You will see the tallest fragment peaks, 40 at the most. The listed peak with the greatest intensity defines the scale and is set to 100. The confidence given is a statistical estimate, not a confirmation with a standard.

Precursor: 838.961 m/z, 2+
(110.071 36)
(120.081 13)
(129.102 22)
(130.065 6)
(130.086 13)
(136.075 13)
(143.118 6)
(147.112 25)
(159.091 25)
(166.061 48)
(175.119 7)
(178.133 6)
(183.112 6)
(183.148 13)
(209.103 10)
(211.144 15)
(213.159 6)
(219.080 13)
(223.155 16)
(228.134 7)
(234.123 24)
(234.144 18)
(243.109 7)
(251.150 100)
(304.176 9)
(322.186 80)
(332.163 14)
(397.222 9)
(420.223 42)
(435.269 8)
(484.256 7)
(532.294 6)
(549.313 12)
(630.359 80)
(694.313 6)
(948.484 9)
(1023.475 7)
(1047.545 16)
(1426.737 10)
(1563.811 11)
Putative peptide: IHALNIDNGVPIWSK
Probability: 99%
Modifications: none | Theoretical neutral mass: 1675.9046 Da | Explained intensity: 76% | Backbone bonds with an ion: 10 of 14 | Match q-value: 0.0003 | Stretches of unproven order: I6-G9, P11-I12
Peaks accounted for: H immonium = 110.071, y1-H2O = 129.102, y1-NH3 = 130.086, y1 = 147.112, W immonium = 159.091, int(PI-CO) = 183.148, int(HA) = 209.103, int(PI) = 211.144, a2 = 223.155, int(LN) = 228.134, y2 = 234.144, b2 = 251.150, b3-H2O = 304.176, b3 = 322.186, int(PIW) = 397.222, y3 = 420.223, b4 = 435.269, int(PIWS) = 484.256, b5 = 549.313, y5 = 630.359, b9 = 948.484, b10 = 1047.545, b13-NH3 = 1426.737, y14 = 1563.811

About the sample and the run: The sample was digested using trypsin. The mass spectrometer used for acquisition was Q Exactive. Fragment peaks have been charge-reduced to 1+ wherever their charge could be determined.